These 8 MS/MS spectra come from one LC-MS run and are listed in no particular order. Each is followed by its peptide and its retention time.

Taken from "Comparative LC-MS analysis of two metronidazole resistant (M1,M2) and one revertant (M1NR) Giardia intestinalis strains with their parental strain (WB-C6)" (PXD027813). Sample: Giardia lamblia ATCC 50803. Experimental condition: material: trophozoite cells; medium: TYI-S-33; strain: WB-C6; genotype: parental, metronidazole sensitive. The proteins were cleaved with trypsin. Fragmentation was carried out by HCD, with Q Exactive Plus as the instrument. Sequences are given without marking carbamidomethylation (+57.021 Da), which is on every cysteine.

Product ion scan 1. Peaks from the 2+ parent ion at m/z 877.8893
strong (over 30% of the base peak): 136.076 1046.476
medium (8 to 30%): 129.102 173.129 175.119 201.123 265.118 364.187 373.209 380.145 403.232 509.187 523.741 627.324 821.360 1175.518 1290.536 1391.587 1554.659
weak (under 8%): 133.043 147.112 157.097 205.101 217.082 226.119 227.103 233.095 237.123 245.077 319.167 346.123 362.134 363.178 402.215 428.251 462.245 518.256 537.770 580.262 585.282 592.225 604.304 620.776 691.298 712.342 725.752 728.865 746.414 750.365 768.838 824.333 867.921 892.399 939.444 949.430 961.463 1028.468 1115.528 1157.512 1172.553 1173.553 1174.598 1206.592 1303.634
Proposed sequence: TVYTDEPGASSEDLDR - 99%
Peak annotations:
| m/z | ion |
|---|---|
| 1046.48 | y10+ |
| 136.08 | Y immonium |
| 173.13 | a2+ |
| 201.12 | b2+ |
| 1391.59 | y13+ |
| 1175.52 | y11+ |
| 523.74 | y10++ |
| 821.36 | y7+ |
| 175.12 | y1+ |
| 380.15 | internal YTD |
| 265.12 | internal YT |
| 1290.54 | y12+ |
| 509.19 | internal YTDE |
| 403.23 | y3+ |
| 364.19 | b3+ |
| 1554.66 | y14+ |
| 362.13 | internal YTD-H2O |
| 949.43 | y9+ |
| 245.08 | internal DE |
| 691.30 | b6-H2O+ |
| 1028.47 | y10-H2O+ |
| 346.12 | internal TDE |
| 518.26 | y4+ |
| 217.08 | internal TD |
| 226.12 | internal PGA |
| 892.40 | y8+ |
| 227.10 | internal EP |
| 1157.51 | y11-H2O+ |
| 237.12 | internal YT-CO |
| 580.26 | b5+ |
RT (min): 47.8

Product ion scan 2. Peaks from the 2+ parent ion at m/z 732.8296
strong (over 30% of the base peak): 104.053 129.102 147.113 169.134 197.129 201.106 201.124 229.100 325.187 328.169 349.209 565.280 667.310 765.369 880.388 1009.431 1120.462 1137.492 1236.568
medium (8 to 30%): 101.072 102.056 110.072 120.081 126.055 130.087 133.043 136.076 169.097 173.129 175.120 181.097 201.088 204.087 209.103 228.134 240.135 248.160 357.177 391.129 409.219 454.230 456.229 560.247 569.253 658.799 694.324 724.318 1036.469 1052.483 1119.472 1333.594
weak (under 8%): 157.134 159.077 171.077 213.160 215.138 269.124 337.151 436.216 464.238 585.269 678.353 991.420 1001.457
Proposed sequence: MPVQEDAETDTTK - 99%
Peak annotations:
| m/z | ion |
|---|---|
| 667.31 | y12++ |
| 328.17 | b3+ |
| 1009.43 | y9+ |
| 1137.49 | y10+ |
| 147.11 | y1+ |
| 129.10 | y1-H2O+ |
| 104.05 | M immonium |
| 169.13 | internal PV-CO |
| 1236.57 | y11+ |
| 880.39 | y8+ |
| 1120.46 | y10-NH3+ |
| 565.28 | y5+ |
| 197.13 | internal PV |
| 201.11 | a2+ |
| 325.19 | internal PVQ |
| 349.21 | y3+ |
| 765.37 | y7+ |
| 229.10 | b2+ |
| 560.25 | y10-H2O++ |
| 454.23 | internal PVQE |
| 228.13 | internal VQ |
| 101.07 | Q immonium |
| 569.25 | y10++ |
| 130.09 | y1-NH3+ |
| 456.23 | b4+ |
| 248.16 | y2+ |
| 694.32 | y6+ |
| 724.32 | p-NH3++ |
| 1333.59 | y12+ |
| 1119.47 | y10-H2O+ |
| 658.80 | y12-NH3++ |
| 102.06 | E immonium |
| 357.18 | internal VQE |
| 201.09 | internal AE |
| 991.42 | y9-H2O+ |
| 585.27 | b5+ |
| 464.24 | y4+ |
RT (min): 30.1

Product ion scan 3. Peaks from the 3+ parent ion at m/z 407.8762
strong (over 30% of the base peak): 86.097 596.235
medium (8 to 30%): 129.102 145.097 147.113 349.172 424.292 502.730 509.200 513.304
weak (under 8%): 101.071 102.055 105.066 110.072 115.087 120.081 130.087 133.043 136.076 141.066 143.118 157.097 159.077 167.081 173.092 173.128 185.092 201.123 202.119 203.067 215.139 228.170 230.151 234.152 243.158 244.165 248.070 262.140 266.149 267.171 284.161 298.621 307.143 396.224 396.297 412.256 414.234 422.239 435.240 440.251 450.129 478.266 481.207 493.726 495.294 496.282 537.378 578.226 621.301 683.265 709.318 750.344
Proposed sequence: TKPSVISCSDK - 99%
Peak annotations:
| m/z | ion |
|---|---|
| 86.10 | L/I immonium |
| 596.24 | y5+ |
| 129.10 | y1-H2O+ |
| 349.17 | y3+ |
| 147.11 | y1+ |
| 513.30 | b5+ |
| 509.20 | y4+ |
| 709.32 | y6+ |
| 284.16 | internal PSV |
| 248.07 | internal SC |
| 201.12 | internal IS |
| 262.14 | y2+ |
| 266.15 | internal PSV-H2O |
| 130.09 | y1-NH3+ |
| 496.28 | b5-NH3+ |
| 185.09 | internal PS |
| 230.15 | b2+ |
| 298.62 | y5++ |
| 450.13 | internal SCSD |
| 495.29 | b5-H2O+ |
| 133.04 | C(cam) immonium |
| 157.10 | internal PS-CO |
| 412.26 | internal KPSV |
| 578.23 | y5-H2O+ |
| 203.07 | internal SD |
| 173.13 | internal IS-CO |
| 396.22 | b4-H2O+ |
| 414.23 | b4+ |
| 167.08 | internal PS-H2O |
RT (min): 13.9

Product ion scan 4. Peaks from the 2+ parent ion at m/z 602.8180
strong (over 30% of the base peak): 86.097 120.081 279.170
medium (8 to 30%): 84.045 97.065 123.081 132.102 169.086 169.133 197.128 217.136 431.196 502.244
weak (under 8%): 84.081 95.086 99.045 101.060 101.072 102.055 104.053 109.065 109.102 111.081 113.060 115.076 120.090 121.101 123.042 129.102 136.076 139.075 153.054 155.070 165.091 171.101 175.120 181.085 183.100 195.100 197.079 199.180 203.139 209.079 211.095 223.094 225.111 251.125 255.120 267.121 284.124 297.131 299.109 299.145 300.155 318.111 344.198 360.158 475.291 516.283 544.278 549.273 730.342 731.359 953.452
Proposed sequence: MIDAIGEPVFL - 99%
Peak annotations:
| m/z | ion |
|---|---|
| 120.08 | F immonium |
| 86.10 | L/I immonium |
| 279.17 | y2+ |
| 431.20 | b4+ |
| 132.10 | y1+ |
| 197.13 | internal PV |
| 217.14 | a2+ |
| 169.13 | internal PV-CO |
| 84.05 | E-H2O immonium |
| 475.29 | y4+ |
| 730.34 | b7+ |
| 102.06 | E immonium |
| 300.16 | internal IDA |
| 360.16 | b3+ |
| 516.28 | a5+ |
| 284.12 | internal GEP |
| 344.20 | internal PVF |
| 544.28 | b5+ |
| 104.05 | M immonium |
RT (min): 109.0

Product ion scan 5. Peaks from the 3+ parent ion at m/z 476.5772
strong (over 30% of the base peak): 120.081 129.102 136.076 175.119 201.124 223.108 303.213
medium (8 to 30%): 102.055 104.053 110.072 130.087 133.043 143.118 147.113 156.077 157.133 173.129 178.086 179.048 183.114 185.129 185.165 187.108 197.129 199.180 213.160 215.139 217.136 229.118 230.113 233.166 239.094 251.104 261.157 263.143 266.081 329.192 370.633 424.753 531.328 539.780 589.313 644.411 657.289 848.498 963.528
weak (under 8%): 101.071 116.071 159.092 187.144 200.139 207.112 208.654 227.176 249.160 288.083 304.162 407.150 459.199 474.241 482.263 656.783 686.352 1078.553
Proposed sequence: SYVDDGFLLDKR - 99%
Peak annotations:
| m/z | ion |
|---|---|
| 223.11 | a2+ |
| 120.08 | F immonium |
| 136.08 | Y immonium |
| 303.21 | y2+ |
| 175.12 | y1+ |
| 201.12 | internal LD-CO |
| 539.78 | y9++ |
| 251.10 | b2+ |
| 531.33 | y4+ |
| 644.41 | y5+ |
| 589.31 | y10++ |
| 424.75 | y7++ |
| 199.18 | internal LL-CO |
| 229.12 | internal LD |
| 848.50 | y7+ |
| 963.53 | y8+ |
| 288.08 | internal DDG |
| 1078.55 | y9+ |
| 227.18 | internal LL |
| 482.26 | y8++ |
RT (min): 65.5

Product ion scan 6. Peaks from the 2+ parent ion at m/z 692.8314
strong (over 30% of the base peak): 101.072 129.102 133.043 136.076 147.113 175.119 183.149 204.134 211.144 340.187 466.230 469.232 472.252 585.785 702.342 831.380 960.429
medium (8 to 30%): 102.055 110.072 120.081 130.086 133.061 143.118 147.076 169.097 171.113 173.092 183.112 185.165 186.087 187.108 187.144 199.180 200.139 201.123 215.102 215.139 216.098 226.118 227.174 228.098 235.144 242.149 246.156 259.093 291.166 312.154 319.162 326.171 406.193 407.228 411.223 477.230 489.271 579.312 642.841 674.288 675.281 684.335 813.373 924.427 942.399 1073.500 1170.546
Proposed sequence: VDPLEEPQAN[Deamidated]GSK - 99%
Peak annotations:
| m/z | ion |
|---|---|
| 585.79 | y11++ |
| 702.34 | y7+ |
| 129.10 | y1-H2O+ |
| 960.43 | y9+ |
| 340.19 | internal PLE |
| 101.07 | Q immonium |
| 469.23 | internal PLEE |
| 831.38 | y8+ |
| 147.11 | y1+ |
| 187.11 | a2+ |
| 406.19 | y4+ |
| 102.06 | E immonium |
| 130.09 | y1-NH3+ |
| 477.23 | y5+ |
| 684.34 | y7-H2O+ |
| 1073.50 | y10+ |
| 291.17 | y3+ |
| 215.10 | b2+ |
| 407.23 | b4-H2O+ |
| 312.15 | b3+ |
| 813.37 | y8-H2O+ |
| 326.17 | internal DPL |
RT (min): 41.2

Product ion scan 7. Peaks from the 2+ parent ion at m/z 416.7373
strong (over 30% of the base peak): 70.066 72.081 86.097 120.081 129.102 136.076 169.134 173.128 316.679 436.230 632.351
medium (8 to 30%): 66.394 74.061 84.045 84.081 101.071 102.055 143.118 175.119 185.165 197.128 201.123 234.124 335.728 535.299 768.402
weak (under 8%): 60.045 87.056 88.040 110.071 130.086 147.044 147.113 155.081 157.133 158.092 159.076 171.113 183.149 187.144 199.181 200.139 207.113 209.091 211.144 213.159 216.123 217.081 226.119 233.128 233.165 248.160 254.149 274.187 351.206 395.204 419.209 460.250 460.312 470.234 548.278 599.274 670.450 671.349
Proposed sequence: SIPVFNR - 85%
Peak annotations:
| m/z | ion |
|---|---|
| 86.10 | L/I immonium |
| 120.08 | F immonium |
| 70.07 | P immonium |
| 173.13 | a2+ |
| 316.68 | y5++ |
| 72.08 | V immonium |
| 632.35 | y5+ |
| 436.23 | y3+ |
| 169.13 | internal PV-CO |
| 175.12 | y1+ |
| 535.30 | y4+ |
| 197.13 | internal PV |
| 201.12 | b2+ |
| 183.15 | internal IP-CO |
| 87.06 | N immonium |
| 211.14 | internal IP |
| 60.05 | a1+ |
| 158.09 | y1-NH3+ |
RT (min): 46.5

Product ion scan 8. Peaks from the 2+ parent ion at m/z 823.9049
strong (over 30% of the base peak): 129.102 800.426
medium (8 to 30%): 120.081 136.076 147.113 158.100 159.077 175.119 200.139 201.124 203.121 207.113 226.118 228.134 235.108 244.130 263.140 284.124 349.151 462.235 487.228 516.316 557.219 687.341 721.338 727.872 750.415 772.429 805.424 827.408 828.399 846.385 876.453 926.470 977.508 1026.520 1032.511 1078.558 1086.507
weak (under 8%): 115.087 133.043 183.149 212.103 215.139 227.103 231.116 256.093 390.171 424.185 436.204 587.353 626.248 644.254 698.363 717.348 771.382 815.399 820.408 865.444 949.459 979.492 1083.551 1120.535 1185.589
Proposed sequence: SFNLVHEVGLDKDSS - 99%
Peak annotations:
| m/z | ion |
|---|---|
| 1078.56 | b10-H2O+ |
| 349.15 | b3+ |
| 1086.51 | y10+ |
| 462.24 | b4+ |
| 207.11 | a2+ |
| 120.08 | F immonium |
| 926.47 | b8+ |
| 727.87 | b13++ |
| 235.11 | b2+ |
| 721.34 | y7+ |
| 827.41 | b7+ |
| 436.20 | y4+ |
| 949.46 | y9+ |
| 698.36 | b6+ |
| 820.41 | y8+ |
| 1185.59 | y11+ |
| 815.40 | p-NH3++ |
| 771.38 | b14++ |
RT (min): 68.6